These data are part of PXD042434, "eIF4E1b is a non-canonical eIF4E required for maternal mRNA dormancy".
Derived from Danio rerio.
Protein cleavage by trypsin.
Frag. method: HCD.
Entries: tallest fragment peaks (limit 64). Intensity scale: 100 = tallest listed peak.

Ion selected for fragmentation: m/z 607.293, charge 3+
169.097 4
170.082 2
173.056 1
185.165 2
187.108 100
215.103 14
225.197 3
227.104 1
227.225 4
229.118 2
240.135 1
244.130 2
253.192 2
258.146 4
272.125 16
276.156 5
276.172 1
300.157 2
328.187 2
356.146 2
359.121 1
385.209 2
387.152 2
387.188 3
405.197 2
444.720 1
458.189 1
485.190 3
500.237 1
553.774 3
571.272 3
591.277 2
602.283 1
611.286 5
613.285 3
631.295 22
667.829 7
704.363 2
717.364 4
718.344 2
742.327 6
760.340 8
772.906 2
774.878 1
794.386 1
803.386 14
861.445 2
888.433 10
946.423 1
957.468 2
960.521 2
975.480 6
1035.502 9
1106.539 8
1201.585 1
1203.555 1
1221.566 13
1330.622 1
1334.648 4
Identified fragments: internal GD = 173.056; a(2)+ = 187.108; b(2)+ = 215.103; internal EP = 227.104; internal LD = 229.118; a(3)+ = 244.130; y(2)-H2O+ = 258.146; b(3)+ = 272.125; y(2)+ = 276.156; internal FK = 276.172; internal LDA = 300.157; internal DVL = 328.187; internal EPE = 356.146; internal GDVL = 385.209; b(4)+ = 387.152; y(3)-H2O+ = 387.188; y(3)+ = 405.197; y(7)++ = 444.720; internal EPEE = 485.190; y(9)++ = 553.774; y(10)-H2O++ = 602.283; y(10)++ = 611.286; y(5)-H2O+ = 613.285; y(5)+ = 631.295; y(11)++ = 667.829; y(12)++ = 717.364; y(6)-H2O+ = 742.327; y(6)+ = 760.340; y(13)++ = 774.878; y(14)-H2O++ = 794.386; y(14)++ = 803.386; y(7)+ = 888.433; y(8)+ = 1035.502; y(9)+ = 1106.539; y(10)-H2O+ = 1203.555; y(10)+ = 1221.566; y(11)+ = 1334.648
Putative peptide: DVGDVLDAFKEPEEEK
How sure: 99%
Also possible: nothing close
PTMs: none
Molecular formula: C79H122N18O31
Intensity explained: 86%
Neutral mass: 1818.857 Da
Order taken from the database: D1-V2, P12-E13, E15-K16